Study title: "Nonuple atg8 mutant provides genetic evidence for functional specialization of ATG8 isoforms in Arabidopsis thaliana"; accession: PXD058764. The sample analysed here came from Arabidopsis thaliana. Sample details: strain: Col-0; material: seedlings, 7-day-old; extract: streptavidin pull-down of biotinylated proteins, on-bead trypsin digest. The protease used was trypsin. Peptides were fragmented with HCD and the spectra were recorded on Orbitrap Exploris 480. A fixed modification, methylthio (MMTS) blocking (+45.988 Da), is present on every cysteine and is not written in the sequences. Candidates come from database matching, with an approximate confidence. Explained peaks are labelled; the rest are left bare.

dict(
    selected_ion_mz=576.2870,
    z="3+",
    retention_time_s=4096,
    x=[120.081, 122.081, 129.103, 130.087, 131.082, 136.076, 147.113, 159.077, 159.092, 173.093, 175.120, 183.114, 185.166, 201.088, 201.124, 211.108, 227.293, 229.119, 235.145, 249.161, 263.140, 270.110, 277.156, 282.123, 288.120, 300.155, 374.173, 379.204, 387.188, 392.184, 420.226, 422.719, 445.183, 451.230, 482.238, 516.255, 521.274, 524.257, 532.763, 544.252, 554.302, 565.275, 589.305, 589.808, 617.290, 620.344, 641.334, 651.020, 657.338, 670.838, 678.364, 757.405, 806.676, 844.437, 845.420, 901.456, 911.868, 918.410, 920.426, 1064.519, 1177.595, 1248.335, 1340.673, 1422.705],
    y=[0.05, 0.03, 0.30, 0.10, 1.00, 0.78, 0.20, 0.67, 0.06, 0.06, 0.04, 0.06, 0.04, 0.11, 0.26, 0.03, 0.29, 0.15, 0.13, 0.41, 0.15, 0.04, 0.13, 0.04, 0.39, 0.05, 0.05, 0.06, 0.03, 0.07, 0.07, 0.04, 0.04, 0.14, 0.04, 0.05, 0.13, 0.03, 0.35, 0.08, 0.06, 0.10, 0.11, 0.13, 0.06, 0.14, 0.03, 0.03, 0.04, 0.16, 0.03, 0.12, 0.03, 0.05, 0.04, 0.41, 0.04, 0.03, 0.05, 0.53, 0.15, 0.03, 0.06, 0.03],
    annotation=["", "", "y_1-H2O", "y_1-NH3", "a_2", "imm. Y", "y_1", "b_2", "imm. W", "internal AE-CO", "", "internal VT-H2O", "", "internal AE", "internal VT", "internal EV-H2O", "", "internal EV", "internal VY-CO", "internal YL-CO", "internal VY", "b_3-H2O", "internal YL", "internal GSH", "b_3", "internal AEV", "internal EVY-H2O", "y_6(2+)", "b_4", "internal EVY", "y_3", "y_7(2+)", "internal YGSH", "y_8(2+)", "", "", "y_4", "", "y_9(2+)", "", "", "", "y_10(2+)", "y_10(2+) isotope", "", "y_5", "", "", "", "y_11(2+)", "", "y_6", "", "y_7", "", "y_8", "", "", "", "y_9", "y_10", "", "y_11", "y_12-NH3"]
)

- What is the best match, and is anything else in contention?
  SAEVYLYGSHVTSWK
Confidence: firm